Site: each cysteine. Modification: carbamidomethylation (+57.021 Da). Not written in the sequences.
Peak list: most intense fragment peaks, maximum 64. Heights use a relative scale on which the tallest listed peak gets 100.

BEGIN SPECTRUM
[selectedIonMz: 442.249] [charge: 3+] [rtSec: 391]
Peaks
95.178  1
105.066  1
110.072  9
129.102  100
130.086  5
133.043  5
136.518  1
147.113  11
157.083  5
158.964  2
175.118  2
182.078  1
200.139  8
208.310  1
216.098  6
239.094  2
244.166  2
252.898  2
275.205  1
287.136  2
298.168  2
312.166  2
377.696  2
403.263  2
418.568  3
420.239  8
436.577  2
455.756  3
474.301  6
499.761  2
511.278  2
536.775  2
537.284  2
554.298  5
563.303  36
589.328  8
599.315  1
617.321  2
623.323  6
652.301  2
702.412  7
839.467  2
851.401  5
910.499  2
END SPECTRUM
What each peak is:
y1 +K	147.113
y2 +K	275.205
y4 +GA	403.263
y5 +A	474.301
y6 +D	589.328
y7 +I	702.412
y8 +H	839.467
y8^2+	420.239
y9 +A	910.499
y9^2+	455.756
y11^2+ +SQ	563.303
y12^3+ +K	418.568
b2 +AK	200.139
b6	623.323
b6^2+	312.166
y1-18	129.102
y1-17	130.086
y10-17^2+	511.278
y11-18^2+	554.298
parent-17^3+	436.577
internal SQ	216.098
internal SQA	287.136
immonium H	110.072
Candidates, best first:
1) AKSQAHIDAGAKK (confidence 0.99)
Modifications: none | Monoisotopic mass: 1323.7259 Da | Explained intensity: 83% | Precursor neutral mass: 1323.725 Da

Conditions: The sample was digested using trypsin.